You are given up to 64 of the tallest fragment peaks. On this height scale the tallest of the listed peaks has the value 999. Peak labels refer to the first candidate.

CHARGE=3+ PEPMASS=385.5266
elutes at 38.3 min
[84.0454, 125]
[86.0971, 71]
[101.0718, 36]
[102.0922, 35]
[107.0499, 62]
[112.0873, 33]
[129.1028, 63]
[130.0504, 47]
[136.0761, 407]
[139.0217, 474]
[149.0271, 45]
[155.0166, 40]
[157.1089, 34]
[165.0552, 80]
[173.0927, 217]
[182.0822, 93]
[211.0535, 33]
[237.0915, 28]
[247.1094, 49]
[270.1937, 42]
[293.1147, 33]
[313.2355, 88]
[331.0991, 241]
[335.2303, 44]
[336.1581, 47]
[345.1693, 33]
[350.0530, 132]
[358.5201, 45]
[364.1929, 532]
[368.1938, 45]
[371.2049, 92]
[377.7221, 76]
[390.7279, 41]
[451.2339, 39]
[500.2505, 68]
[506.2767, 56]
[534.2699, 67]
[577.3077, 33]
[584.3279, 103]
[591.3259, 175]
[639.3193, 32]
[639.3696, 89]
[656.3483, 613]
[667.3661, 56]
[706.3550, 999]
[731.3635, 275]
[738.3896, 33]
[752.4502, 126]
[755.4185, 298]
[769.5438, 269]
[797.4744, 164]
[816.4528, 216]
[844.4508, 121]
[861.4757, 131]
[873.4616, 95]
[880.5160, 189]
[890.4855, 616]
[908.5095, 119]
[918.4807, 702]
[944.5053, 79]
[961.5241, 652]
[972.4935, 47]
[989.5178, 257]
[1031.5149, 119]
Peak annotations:
86.10: imm. L/I
112.09: imm. R-NH3
136.08: imm. Y
173.09: y_2-CH4SO+
237.09: y_2+
270.19: b_2+
336.16: y_3-CH4SO+
364.19: p-CH4SO+++
368.19: b_3-NH3+
371.20: DRV internal
451.23: b_7-NH3++
500.25: b_4+
534.27: DRVY internal
591.33: y_5-CH4SO+
639.32: b_5-NH3+
656.35: b_5+
706.36: y_6-CH4SO+
738.39: b_6-NH3+
755.42: b_6+
890.49: a_7+
918.48: b_7+
961.52: a_8+
972.49: b_8-NH3+
989.52: b_8+
Leading candidate: RLDDRVYAM(+15.99) (99%)
Mods: oxidation on M9 | Elemental formula: C48H79N15O16S | Calculated mass: 1153.5550 Da | Precursor mass error: +2.6 ppm | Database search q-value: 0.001 | Protein: Protein transport protein Sec24B (SEC24B, O95487)

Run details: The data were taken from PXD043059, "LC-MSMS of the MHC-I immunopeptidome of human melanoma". Sample organism: Homo sapiens. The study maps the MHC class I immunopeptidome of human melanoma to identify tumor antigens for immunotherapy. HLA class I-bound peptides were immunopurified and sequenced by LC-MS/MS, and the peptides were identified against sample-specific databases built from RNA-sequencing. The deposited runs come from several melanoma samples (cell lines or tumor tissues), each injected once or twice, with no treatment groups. Prep note: protease digestion skipped. MS instrument: orbitrap.